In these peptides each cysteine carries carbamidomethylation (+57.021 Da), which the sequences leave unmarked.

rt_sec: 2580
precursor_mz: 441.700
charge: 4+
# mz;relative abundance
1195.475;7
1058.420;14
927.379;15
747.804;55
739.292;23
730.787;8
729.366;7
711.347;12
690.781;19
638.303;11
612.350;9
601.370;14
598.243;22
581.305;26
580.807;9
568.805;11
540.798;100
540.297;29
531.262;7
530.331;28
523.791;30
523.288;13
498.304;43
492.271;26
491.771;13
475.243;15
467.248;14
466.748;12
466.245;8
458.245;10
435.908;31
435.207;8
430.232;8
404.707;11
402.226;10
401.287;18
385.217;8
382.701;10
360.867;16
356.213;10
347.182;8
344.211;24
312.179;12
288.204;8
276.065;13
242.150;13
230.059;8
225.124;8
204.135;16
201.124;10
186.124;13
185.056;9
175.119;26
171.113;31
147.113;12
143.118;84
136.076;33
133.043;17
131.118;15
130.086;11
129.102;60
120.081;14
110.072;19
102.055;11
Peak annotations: 102.055 (imm E), 110.072 (imm H), 133.043 (imm C(cam)), 136.076 (imm Y), 143.118 (a2), 171.113 (b2), 175.119 (y1), 312.179 (y2), 475.243 (y3), 598.243 (y8++), 638.303 (y4), 690.781 (y10++), 739.292 (y11-NH3++), 747.804 (y11++), 927.379 (y6), 1058.420 (y7), 1195.475 (y8)
Putative peptide: VAVNGQHMCEYYHR (0.99)
Matched intensity: 34%
Cleavages seen: 10 of 13
Protein: Galectin-9 (Lgals9, O08573)
Taxon: Mus musculus
Measured neutral mass: 1762.771 Da
Order taken from the database: V1-A2, G5-Q6, C9-E10
Probable second peptide in the scan: DRLLPPTQNNR/3 at m/z 441.91, with 385.217 (b3), 498.304 (b4), 531.262 (y4), 729.366 (y6)

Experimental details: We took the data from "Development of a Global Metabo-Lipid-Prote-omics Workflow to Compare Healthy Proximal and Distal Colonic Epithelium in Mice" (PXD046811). The sample was prepared from Mus musculus. Sample details: genotype: wild type; health: healthy. Digestion: trypsin. Spectra from Q Exactive HF-X, fragmentation method HCD.